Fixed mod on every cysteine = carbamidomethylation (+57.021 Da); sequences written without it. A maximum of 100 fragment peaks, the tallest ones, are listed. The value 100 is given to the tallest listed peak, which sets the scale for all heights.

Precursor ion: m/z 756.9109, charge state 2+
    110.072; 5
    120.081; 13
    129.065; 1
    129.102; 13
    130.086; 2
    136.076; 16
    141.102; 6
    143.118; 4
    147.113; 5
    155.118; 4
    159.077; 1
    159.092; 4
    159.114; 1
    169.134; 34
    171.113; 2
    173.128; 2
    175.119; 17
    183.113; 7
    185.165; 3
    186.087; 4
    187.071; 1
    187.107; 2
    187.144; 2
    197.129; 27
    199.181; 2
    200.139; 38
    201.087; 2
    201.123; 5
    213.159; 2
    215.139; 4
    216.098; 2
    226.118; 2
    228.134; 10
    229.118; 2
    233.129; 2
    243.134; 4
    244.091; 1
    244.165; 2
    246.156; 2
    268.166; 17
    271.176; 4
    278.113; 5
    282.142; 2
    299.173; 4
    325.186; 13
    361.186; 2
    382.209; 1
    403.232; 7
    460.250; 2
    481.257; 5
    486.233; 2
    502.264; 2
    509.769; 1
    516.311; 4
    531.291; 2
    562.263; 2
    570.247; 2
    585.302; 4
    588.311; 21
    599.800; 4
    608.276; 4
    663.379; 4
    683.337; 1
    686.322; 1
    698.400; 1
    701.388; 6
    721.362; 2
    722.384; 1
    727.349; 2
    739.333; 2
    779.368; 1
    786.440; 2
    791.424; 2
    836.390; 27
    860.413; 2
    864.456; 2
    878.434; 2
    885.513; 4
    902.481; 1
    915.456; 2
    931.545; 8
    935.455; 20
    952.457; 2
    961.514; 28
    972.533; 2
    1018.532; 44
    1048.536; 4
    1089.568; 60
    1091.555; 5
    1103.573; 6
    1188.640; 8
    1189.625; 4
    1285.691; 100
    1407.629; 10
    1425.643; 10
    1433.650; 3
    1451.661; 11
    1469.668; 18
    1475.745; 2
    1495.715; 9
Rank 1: NIPVAGPYIGAAVDR - 99%
Modifications: none; Theoretical neutral mass: 1511.8096 Da; Mass error: -1.6 ppm; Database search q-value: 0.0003; Protein match: Got1 family protein (SMACR_00959, A0A8S8ZWS1); Species: Sordaria macrospora; Observed mass: 1511.807 Da
Explained peaks: 175.119 [y1], 460.250 [y4], 531.291 [y5], 588.311 [y6], 701.388 [y7], 864.456 [y8], 961.514 [y9], 481.257 [y9^2+], 1018.532 [y10], 509.769 [y10^2+], 1089.568 [y11], 1188.640 [y12], 1285.691 [y13], 228.134 [b2], 325.186 [b3], 200.139 [a2], 129.065 [AG internal], 143.118 [VA-CO internal], 169.134 [PV-CO internal], 171.113 [VA internal], 197.129 [PV internal], 226.118 [AGP internal], 268.166 [PVA internal], 299.173 [GAAV internal], 502.264 [PYIGA internal], 585.302 [PVAGPY internal], 136.076 [Y immonium]

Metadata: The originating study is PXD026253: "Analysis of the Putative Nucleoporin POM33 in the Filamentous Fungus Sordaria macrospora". The sample was obtained from Sordaria macrospora. Sample conditions: material: mycelium; medium: biomalt maize medium (BMM), liquid; time: 3 days growth; extract: anti-TagRFP-T pulldown, in-gel tryptic digest. The proteins were cleaved with trypsin. Analysis was carried out on Q Exactive HF. These are deconvoluted peaks, so an ion of higher charge, the precursor included, can appear at its 1+ m/z.